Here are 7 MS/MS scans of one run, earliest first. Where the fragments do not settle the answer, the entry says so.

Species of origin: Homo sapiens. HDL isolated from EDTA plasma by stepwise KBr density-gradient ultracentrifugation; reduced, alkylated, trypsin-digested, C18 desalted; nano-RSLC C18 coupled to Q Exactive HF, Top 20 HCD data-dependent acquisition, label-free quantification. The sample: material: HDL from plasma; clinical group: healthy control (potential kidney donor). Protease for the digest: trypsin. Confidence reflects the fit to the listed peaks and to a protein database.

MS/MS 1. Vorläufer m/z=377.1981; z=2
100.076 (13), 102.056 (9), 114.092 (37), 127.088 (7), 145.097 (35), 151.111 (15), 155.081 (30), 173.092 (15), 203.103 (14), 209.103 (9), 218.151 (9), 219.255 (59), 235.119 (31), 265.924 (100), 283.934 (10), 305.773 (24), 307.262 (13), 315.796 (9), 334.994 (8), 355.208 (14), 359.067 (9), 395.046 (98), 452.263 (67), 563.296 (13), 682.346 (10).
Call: ATEPHAK
Match probability: 98%
Mods: none | Precursor mass error: -0.1 ppm | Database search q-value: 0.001
What each peak is:
- 452.263: y4
- 145.097: a2
- 155.081: b2-H2O
- 173.092: b2
- 355.208: y3
- 563.296: y5-H2O
- 682.346: y6
- 218.151: y2
- 102.056: immonium E

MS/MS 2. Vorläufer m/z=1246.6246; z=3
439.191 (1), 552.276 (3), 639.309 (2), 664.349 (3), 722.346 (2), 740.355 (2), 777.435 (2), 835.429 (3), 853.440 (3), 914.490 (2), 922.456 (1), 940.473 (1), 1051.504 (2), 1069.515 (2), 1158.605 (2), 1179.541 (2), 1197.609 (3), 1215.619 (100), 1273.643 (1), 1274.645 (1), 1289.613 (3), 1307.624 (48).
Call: no confident match

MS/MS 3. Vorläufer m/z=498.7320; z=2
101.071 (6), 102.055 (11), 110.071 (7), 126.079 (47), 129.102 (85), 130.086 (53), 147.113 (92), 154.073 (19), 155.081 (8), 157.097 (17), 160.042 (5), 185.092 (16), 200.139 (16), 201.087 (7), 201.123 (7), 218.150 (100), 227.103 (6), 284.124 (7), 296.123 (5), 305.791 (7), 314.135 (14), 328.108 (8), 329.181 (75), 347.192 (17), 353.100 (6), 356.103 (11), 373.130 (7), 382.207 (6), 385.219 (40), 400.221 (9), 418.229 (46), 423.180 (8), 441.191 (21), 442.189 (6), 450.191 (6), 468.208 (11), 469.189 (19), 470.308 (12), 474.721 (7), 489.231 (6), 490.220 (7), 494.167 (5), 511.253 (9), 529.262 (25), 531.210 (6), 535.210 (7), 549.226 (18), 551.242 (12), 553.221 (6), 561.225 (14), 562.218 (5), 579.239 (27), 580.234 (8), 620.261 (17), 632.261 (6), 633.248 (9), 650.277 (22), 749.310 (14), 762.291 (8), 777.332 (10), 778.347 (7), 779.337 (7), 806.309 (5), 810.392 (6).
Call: SPELQAEAK and an aluminium ion in place of three protons (+23.958 Da), position not fixed by the fragments
Match probability: 90%
What each peak is:
- 218.150: y2
- 147.113: y1
- 129.102: y1-H2O
- 329.181: y3-H2O
- 130.086: y1-NH3
- 418.229: y4
- 579.239: b5
- 529.262: y5-NH3
- 650.277: b6
- 157.097: a2
- 347.192: y3
- 200.139: y2-H2O
- 185.092: b2
- 561.225: b5-H2O
- 551.242: a5
- 102.055: immonium E
- 633.248: b6-NH3
- 400.221: y4-H2O
- 762.291: b7-NH3
- 201.087: internal-AE
- 490.220: p-NH3++
- 201.123: y2-NH3
- 632.261: b6-H2O
- 101.071: immonium Q

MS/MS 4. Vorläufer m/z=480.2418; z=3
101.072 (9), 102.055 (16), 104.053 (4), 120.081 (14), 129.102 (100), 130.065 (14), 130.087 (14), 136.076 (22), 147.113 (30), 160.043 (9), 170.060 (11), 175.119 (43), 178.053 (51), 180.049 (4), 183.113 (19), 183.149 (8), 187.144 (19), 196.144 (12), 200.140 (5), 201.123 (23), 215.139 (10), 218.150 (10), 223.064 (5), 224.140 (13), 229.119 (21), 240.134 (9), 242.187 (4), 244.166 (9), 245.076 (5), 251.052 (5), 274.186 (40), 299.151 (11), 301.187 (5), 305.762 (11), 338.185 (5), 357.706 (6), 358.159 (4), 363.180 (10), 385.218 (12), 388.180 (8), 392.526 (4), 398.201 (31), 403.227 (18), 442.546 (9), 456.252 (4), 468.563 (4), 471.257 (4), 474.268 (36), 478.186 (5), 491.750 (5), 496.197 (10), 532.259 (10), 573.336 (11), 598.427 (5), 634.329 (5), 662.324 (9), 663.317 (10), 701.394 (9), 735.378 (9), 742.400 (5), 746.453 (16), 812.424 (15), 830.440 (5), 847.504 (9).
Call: unassigned

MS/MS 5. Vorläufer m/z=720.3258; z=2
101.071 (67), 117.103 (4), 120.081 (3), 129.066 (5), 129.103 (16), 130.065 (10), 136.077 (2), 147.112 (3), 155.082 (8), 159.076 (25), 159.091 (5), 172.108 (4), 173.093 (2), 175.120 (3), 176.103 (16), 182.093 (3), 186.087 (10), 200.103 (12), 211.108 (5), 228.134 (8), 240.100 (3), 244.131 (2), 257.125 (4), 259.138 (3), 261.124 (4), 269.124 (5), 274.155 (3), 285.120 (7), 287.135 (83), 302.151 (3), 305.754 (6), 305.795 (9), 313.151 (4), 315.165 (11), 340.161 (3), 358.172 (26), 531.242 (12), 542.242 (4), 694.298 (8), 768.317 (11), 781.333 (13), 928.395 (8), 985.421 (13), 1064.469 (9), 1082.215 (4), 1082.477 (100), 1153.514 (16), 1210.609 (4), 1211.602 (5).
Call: TGQAPGFSYTDAN[Ammonia-loss]K
Match probability: 75%
What each peak is:
- 1082.477: y10
- 287.135: b3
- 101.071: immonium Q
- 358.172: b4
- 159.076: b2
- 129.103: y1-H2O
- 1153.514: y11
- 985.421: y9
- 781.333: y7
- 200.103: internal-QA
- 531.242: y5
- 315.165: y3
- 186.087: internal-GQ
- 1064.469: y10-H2O
- 694.298: y6
- 928.395: y8
- 155.082: internal-PG
- 269.124: b3-H2O
- 257.125: internal-GQA
- 172.108: internal-QA-CO
- 340.161: b4-H2O
- 259.138: a3
- 120.081: immonium F
- 302.151: internal-PGF
- 147.112: y1
- 136.077: immonium Y
- 244.131: y2

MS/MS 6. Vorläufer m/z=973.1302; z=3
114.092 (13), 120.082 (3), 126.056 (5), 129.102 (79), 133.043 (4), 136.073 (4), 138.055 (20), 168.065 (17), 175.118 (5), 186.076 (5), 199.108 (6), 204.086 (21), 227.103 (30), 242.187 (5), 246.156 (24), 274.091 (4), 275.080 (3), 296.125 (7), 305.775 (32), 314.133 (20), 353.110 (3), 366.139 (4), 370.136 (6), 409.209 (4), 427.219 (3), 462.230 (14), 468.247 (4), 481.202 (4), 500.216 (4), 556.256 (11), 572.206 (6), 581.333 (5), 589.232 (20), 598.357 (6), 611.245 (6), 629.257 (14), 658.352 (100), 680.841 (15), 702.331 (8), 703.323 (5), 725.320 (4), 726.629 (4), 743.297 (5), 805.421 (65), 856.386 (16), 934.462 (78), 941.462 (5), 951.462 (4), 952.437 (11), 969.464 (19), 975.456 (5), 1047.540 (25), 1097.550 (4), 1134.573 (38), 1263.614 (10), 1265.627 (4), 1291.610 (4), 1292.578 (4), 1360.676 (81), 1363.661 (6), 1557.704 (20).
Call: C[Pyro-carbamidomethyl]DLKENLLKDNC[Carbamidomethyl]APESIEFPVSEAR
Match probability: 70%
What each peak is:
- 658.352: y6
- 1360.676: y12
- 934.462: y8
- 805.421: y7
- 1134.573: y10
- 227.103: internal-PE
- 1047.540: y9
- 246.156: y2
- 314.133: internal-PES
- 1557.704: b13
- 969.464: b8
- 856.386: b7
- 680.841: y12++
- 462.230: y4
- 629.257: b5
- 952.437: b8-NH3
- 556.256: internal-PESIE
- 1263.614: y11
- 296.125: internal-PES-H2O
- 199.108: internal-PE-CO
- 611.245: b5-H2O
- 743.297: b6
- 703.323: internal-PESIEF
- 242.187: internal-LK
- 175.118: y1
- 1097.550: b9
- 133.043: immonium C(cam)
- 951.462: b8-H2O
- 500.216: b4
- 120.082: immonium F
- 275.080: internal-NC[Carbamidomethyl]
- 427.219: internal-PESI

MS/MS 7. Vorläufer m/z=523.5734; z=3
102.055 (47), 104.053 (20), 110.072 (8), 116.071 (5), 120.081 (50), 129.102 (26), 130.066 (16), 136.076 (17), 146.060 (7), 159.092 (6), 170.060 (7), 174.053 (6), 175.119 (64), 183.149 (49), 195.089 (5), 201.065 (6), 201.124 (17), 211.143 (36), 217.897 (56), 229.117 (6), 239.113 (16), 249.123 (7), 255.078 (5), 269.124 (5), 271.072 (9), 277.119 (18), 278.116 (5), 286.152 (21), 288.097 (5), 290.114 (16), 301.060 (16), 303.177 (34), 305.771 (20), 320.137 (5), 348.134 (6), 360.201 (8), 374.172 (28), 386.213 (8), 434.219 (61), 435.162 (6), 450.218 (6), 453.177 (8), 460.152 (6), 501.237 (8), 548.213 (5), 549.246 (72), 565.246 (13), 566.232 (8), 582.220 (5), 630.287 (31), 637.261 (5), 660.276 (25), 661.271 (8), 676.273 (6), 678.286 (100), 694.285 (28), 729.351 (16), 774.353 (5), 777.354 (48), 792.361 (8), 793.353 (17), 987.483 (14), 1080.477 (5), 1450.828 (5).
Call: SW[Dioxidation]FEPLVEDMQR
Match probability: 85%
Mods: dioxidation on W2 | Precursor mass error: +0.4 ppm | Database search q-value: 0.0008
What each peak is:
- 678.286: y5
- 549.246: y4
- 175.119: y1
- 434.219: y3
- 120.081: immonium F
- 183.149: internal-PL-CO
- 777.354: y6
- 102.055: immonium E
- 211.143: internal-PL
- 303.177: y2
- 374.172: internal-FEP
- 660.276: y5-H2O
- 286.152: y2-NH3
- 104.053: immonium M
- 277.119: internal-FE
- 201.124: internal-VE-CO
- 987.483: y8
- 792.361: b6
- 453.177: b3
- 249.123: internal-FE-CO
- 159.092: immonium W
- 435.162: b3-H2O
- 229.117: internal-VE
- 582.220: b4
- 774.353: b6-H2O
- 278.116: a2
- 288.097: b2-H2O